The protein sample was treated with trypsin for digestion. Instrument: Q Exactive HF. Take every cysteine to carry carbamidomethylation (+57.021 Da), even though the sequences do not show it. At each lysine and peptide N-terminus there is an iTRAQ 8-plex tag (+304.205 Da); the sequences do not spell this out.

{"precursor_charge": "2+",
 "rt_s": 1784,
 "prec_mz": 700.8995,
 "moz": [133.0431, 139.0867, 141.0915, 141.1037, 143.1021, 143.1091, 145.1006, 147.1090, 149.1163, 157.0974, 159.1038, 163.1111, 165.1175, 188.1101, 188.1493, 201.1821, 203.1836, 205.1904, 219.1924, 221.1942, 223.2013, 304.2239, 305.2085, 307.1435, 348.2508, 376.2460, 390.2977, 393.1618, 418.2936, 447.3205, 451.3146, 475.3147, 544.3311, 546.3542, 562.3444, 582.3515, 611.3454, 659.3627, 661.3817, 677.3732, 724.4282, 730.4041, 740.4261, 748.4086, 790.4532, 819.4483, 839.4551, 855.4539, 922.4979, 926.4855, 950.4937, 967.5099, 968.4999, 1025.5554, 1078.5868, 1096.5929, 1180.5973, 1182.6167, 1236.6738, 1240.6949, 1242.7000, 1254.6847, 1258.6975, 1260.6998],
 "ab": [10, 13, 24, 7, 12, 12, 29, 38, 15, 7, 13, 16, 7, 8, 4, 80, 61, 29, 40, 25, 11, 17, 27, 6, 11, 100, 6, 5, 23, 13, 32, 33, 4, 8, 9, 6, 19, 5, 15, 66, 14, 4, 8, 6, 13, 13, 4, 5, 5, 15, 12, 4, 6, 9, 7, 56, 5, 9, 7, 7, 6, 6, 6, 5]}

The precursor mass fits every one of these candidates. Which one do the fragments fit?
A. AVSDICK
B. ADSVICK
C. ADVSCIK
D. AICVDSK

Answer: A
Compare the matched b and y ions: 12 for A, 8 for B, 6 for C and 4 for D.

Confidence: very high
Peak identities:
376.2460: b1
677.3732: b4
475.3147: b2
451.3146: y1
305.2085: cleaved tag
611.3454: y2
926.4855: y5
724.4282: y3
447.3205: a2
790.4532: b5
950.4937: b6
348.2508: a1
133.0431: immonium C(cam)
1025.5554: y6
562.3444: b3
659.3627: b4-H2O
544.3311: b3-H2O
839.4551: y4